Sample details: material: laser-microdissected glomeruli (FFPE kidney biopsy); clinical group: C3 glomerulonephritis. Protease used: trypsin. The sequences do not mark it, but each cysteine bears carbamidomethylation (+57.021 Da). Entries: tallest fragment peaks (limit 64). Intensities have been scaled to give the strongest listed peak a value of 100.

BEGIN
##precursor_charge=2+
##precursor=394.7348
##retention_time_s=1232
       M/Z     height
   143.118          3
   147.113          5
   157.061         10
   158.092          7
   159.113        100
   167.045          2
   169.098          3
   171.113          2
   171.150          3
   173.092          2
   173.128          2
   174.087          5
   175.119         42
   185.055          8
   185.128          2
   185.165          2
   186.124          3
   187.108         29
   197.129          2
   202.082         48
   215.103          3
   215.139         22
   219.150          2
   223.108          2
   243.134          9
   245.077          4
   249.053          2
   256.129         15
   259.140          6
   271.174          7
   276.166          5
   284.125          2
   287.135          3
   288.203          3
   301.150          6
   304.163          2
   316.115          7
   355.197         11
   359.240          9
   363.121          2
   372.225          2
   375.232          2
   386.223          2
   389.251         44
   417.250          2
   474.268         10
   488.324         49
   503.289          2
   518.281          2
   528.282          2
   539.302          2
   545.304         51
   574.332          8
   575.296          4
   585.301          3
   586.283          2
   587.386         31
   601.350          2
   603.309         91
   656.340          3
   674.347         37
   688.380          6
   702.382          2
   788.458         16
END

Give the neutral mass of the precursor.
It comes to 787.455 Da, via (m/z − 1.00728) × 2.

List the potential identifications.
SNVVITR
ID confidence: 99%
Other candidates: none close

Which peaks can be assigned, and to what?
[(158.092, "y1-NH3"), (174.087, "a2"), (175.119, "y1"), (185.055, "b2-NH3"), (202.082, "b2"), (259.140, "y2-NH3"), (276.166, "y2"), (284.125, "b3-NH3"), (301.150, "b3"), (372.225, "y3-NH3"), (386.223, "precursor-NH3++"), (389.251, "y3"), (488.324, "y4"), (587.386, "y5"), (788.458, "precursor")]

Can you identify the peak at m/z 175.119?
The signal at m/z 175.119 is annotated y1: the last residue (R), charge 1+.

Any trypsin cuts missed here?
Zero.